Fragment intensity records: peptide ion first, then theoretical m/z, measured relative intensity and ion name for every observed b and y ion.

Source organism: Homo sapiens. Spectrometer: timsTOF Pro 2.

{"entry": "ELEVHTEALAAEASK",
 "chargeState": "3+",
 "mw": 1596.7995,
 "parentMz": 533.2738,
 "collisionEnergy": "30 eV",
 "mzs": [234.145, 434.225, 505.262, 547.280, 564.288, 576.299, 613.822, 647.320, 678.344, 689.383, 726.354, 734.886, 760.420, 838.394, 889.463, 909.431, 990.510],
 "intensities": [57, 44, 73, 22, 68, 43, 52, 39, 100, 37, 40, 27, 25, 60, 28, 46, 22],
 "annotation": ["y2", "y4", "y5", "b10++", "y11++", "y6", "y12++", "b12++", "y13++", "y7", "b14++", "y14++", "y8", "b7", "y9", "b8", "y10"]}

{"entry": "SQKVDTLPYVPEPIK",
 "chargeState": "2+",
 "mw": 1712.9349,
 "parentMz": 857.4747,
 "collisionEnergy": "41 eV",
 "mzs": [344.193, 357.250, 443.261, 558.288, 583.345, 659.336, 772.420, 942.529, 1131.604],
 "intensities": [52, 50, 79, 45, 100, 27, 13, 67, 35],
 "annotation": ["b3", "y3", "b4", "b5", "y5", "b6", "b7", "y8", "b10"]}

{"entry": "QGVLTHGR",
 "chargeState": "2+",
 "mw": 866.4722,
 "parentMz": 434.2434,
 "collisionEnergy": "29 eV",
 "mzs": [285.156, 398.240, 470.247, 499.287, 583.331, 682.399, 739.421],
 "intensities": [25, 22, 100, 27, 23, 25, 26],
 "annotation": ["b3", "b4", "y4", "b5", "y5", "y6", "y7"]}

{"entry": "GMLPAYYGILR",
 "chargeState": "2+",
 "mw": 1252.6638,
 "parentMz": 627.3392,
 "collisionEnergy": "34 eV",
 "mzs": [458.309, 621.372, 784.435, 855.472, 952.525, 1065.609],
 "intensities": [100, 45, 72, 37, 45, 29],
 "annotation": ["y4", "y5", "y6", "y7", "y8", "y9"]}

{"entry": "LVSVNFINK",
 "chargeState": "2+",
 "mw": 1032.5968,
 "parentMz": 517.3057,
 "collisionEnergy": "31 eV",
 "mzs": [261.156, 374.240, 521.308, 635.351, 734.420, 821.452, 920.520],
 "intensities": [63, 58, 95, 48, 66, 100, 89],
 "annotation": ["y2", "y3", "y4", "y5", "y6", "y7", "y8"]}

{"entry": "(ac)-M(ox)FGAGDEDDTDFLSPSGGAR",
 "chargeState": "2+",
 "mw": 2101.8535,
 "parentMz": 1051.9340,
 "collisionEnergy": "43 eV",
 "mzs": [394.143, 447.231, 544.284, 631.316, 637.229, 881.298, 1097.373],
 "intensities": [62, 52, 69, 100, 44, 40, 50],
 "annotation": ["b3", "y5", "y6", "y7", "b6", "b8", "b10"]}

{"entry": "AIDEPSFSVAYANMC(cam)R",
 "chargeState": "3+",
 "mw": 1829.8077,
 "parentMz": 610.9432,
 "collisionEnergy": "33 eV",
 "mzs": [300.155, 335.150, 429.198, 466.190, 526.251, 536.239, 580.233, 613.283, 651.270, 653.289, 701.816, 760.351, 814.333, 847.383, 885.371, 984.439, 1071.471, 1218.539, 1305.571],
 "intensities": [39, 30, 35, 48, 52, 42, 72, 13, 69, 29, 24, 47, 28, 17, 100, 35, 14, 29, 12],
 "annotation": ["b3", "y2", "b4", "y3", "b5", "y9++", "y4", "b6", "y5", "y11++", "y12++", "b7", "y6", "b8", "y7", "y8", "y9", "y10", "y11"]}

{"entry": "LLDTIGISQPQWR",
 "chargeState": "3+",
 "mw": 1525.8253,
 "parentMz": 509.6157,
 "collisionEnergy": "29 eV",
 "mzs": [342.202, 443.250, 586.310, 613.356, 801.400, 914.484, 971.506],
 "intensities": [66, 68, 100, 69, 52, 58, 36],
 "annotation": ["b3", "b4", "y4", "b6", "y6", "y7", "y8"]}

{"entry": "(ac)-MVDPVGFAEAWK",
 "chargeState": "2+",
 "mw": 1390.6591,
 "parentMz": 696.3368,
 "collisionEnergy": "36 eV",
 "mzs": [273.127, 333.192, 388.154, 404.229, 485.206, 533.272, 604.309, 641.296, 751.377, 788.365, 808.399, 907.467, 1004.520, 1059.482, 1119.547, 1218.615],
 "intensities": [65, 73, 82, 55, 45, 67, 100, 87, 55, 18, 85, 68, 69, 38, 66, 5],
 "annotation": ["b2", "y2", "b3", "y3", "b4", "y4", "y5", "b6", "y6", "b7", "y7", "y8", "y9", "b10", "y10", "y11"]}